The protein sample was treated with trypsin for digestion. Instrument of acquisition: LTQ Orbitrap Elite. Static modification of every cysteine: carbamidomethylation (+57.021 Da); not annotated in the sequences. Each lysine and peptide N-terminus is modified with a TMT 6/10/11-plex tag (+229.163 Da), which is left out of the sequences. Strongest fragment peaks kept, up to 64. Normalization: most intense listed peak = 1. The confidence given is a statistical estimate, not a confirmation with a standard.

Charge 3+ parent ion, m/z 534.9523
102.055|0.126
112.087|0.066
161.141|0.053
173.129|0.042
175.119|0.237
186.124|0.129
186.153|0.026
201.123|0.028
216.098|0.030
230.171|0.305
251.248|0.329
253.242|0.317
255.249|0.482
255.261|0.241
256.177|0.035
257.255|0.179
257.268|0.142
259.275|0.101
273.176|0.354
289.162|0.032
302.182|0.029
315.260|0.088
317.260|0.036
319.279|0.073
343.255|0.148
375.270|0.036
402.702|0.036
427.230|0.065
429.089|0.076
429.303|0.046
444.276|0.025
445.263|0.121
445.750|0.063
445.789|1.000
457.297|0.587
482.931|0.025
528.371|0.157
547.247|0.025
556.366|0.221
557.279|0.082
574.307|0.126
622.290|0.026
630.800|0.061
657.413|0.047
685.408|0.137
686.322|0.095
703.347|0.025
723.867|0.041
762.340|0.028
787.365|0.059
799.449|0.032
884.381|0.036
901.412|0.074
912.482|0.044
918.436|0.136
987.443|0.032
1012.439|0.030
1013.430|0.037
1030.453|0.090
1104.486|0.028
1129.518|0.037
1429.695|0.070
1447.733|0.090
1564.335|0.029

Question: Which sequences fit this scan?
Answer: INVENTEENRR
Match confidence: 0.99
Other candidates: nothing close

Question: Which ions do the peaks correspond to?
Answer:
mz,ion
175.119,y1
445.263,y3
574.307,y4
703.347,y5
402.702,y6^2
918.436,y7
630.800,y10^2
343.255,b1
457.297,b2
556.366,b3
685.408,b4
799.449,b5
557.279,y4-NH3
686.322,y5-NH3
787.365,y6-NH3
901.412,y7-NH3
1030.453,y8-NH3
1129.518,y9-NH3
622.290,y10-NH3^2
315.260,a1
429.303,a2
528.371,a3
657.413,a4
102.055,imm E
112.087,imm R-NH3
230.171,tag ion

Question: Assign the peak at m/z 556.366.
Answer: It is b3 at m/z 556.366: the first 3 residues (INV), charge 1+.